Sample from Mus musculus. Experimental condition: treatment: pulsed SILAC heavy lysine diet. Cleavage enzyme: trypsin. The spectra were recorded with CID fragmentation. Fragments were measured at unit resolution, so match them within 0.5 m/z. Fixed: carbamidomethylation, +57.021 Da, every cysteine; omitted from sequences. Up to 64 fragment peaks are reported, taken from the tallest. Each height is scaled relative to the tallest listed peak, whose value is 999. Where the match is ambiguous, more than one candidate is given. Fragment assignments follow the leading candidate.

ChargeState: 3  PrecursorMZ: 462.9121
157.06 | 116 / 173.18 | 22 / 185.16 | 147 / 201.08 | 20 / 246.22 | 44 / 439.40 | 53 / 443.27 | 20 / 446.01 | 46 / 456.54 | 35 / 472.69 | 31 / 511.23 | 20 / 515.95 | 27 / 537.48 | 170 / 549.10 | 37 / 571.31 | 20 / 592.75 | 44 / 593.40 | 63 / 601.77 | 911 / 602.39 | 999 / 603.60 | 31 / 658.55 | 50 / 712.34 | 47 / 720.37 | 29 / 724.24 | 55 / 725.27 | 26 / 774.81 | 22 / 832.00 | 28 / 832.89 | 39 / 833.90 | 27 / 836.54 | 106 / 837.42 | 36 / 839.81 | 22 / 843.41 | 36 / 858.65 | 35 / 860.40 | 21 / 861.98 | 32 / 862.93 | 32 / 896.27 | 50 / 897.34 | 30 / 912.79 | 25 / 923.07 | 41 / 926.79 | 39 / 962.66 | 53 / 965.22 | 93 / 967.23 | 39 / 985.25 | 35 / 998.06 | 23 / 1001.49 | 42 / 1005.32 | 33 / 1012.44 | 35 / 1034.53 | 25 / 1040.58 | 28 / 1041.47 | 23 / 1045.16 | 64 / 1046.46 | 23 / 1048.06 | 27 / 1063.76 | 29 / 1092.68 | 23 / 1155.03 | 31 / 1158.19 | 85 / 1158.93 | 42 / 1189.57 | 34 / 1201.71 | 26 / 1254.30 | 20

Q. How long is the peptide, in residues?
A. The peptide is 12 residues long.

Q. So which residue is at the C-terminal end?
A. K, that is, lysine.

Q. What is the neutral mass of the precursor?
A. The calculation (m/z − 1.00728) × 3 returns 1385.714 Da.

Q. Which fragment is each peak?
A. 246.22 -> y2; 472.69 -> y8^2; 537.48 -> y9^2; 601.77 -> y10^2; 658.55 -> y11^2; 185.16 -> b2; 443.27 -> b4; 1012.44 -> b9; 571.31 -> b10^2; 157.06 -> a2

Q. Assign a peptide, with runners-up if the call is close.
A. ALEEANRDLEVK, firm

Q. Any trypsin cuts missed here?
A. 1 missed, following R7.